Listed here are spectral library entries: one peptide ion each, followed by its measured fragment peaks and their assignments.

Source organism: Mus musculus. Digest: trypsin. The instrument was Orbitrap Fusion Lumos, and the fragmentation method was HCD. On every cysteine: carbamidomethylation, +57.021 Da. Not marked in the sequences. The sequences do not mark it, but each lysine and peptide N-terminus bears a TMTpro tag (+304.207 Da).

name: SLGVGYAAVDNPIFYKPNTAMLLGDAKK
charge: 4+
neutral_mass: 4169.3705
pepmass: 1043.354
msms:
- [1867.089, 15, "y12"]
- [1712.976, 16]
- [1483.928, 13, "y8"]
- [1352.882, 12, "y7"]
- [1351.722, 29, "b11"]
- [1305.768, 17]
- [1237.678, 19, "b10"]
- [1152.649, 13, "b16^2"]
- [1126.716, 31, "y5"]
- [1122.645, 22, "b9"]
- [1023.583, 42, "b8"]
- [954.663, 39, "y3"]
- [953.566, 22]
- [952.545, 48, "b7"]
- [940.894, 13]
- [934.051, 39, "y12^2"]
- [881.507, 53, "b6"]
- [870.515, 15, "y15^3"]
- [800.542, 13]
- [743.442, 23, "int(FYK)"]
- [718.444, 60, "b5"]
- [661.422, 47, "b4"]
- [633.433, 12]
- [596.374, 15, "int(YK)"]
- [562.356, 38, "b3"]
- [561.829, 13]
- [512.295, 28]
- [505.333, 16, "b2"]
- [477.833, 20, "y3^2"]
- [476.775, 55]
- [461.304, 13]
- [451.323, 30, "y1"]
- [441.256, 47]
- [392.247, 29, "b1"]
- [388.289, 45]
- [323.225, 14]
- [305.215, 41, "cleaved tag"]
- [230.170, 48]
- [178.260, 100]
- [136.076, 43, "imm(Y)"]
ID confidence: 0.99

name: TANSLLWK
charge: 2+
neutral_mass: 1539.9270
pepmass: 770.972
msms:
- [1385.823, 51]
- [1384.815, 17]
- [1382.810, 21]
- [1380.801, 22]
- [1368.796, 10]
- [1311.772, 11]
- [1236.726, 8]
- [1135.681, 12, "y7"]
- [1090.622, 19, "b7"]
- [1064.650, 11, "y6"]
- [1062.630, 13, "a7"]
- [950.601, 17, "y5"]
- [904.545, 100, "b6"]
- [887.518, 7, "b6-NH3"]
- [876.552, 11, "a6"]
- [863.570, 16, "y4"]
- [791.460, 90, "b5"]
- [773.450, 18, "b5-H2O"]
- [763.464, 30, "a5"]
- [762.458, 14, "prec-NH3^2"]
- [750.485, 44, "y3"]
- [678.375, 60, "b4"]
- [660.365, 13, "b4-H2O"]
- [650.380, 14, "a4"]
- [637.400, 89, "y2"]
- [591.343, 25, "b3"]
- [477.299, 17, "b2"]
- [451.321, 80, "y1"]
- [406.262, 39, "b1"]
- [388.288, 12]
- [378.268, 7, "a1"]
- [323.226, 25]
- [305.215, 30, "cleaved tag"]
- [232.177, 8]
- [230.170, 48]
- [178.260, 22]
- [159.091, 7, "imm(W)"]
- [136.075, 7]
- [120.081, 6]
- [110.071, 7]
ID confidence: 0.99